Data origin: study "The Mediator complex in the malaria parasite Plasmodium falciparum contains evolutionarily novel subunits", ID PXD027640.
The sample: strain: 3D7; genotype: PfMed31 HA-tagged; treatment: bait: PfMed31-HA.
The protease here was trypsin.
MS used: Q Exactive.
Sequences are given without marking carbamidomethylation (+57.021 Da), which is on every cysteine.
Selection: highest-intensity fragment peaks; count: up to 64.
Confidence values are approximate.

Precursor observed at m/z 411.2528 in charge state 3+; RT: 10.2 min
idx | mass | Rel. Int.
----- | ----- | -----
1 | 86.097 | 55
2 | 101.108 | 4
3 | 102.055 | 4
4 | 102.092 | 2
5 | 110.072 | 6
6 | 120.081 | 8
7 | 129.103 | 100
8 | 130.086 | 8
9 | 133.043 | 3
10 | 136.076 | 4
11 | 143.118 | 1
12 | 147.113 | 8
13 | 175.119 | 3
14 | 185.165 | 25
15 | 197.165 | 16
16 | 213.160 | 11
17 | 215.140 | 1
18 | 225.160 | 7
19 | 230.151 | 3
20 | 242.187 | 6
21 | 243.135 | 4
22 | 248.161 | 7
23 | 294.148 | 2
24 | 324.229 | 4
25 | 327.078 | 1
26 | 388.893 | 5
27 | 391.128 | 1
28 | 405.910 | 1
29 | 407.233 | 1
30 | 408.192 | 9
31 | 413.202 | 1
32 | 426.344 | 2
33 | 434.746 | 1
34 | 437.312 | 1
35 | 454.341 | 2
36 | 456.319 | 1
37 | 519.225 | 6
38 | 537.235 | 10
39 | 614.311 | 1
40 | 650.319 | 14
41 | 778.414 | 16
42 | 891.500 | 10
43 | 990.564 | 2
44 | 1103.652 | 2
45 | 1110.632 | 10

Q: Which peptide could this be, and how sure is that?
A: KIVLKLECTK - 0.99

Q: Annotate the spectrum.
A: 86.097 is imm. L/I; 101.108 is a1; 102.055 is imm. E; 129.103 is y1-H2O; 130.086 is y1-NH3; 133.043 is imm. C(cam); 147.113 is y1; 185.165 is internal-IV-CO; 213.160 is internal-IV; 215.140 is internal-LE-CO; 225.160 is b2-NH3; 230.151 is y2-H2O; 242.187 is b2; 243.135 is internal-LE; 248.161 is y2; 324.229 is b3-NH3; 391.128 is internal-ECT; 408.192 is y3; 426.344 is a4; 437.312 is b4-NH3; 454.341 is b4; 519.225 is y4-H2O; 537.235 is y4; 650.319 is y5; 778.414 is y6; 891.500 is y7; 990.564 is y8; 1103.652 is y9

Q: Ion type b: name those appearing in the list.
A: b2 and b4.

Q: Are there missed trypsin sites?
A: 2 in total, after K1 and K5.

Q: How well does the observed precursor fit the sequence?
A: Theoretical m/z 411.2529; mass error -0.3 ppm.

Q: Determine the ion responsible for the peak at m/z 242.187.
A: The signal at m/z 242.187 corresponds to b2, namely the first 2 residues (KI), charge 1+.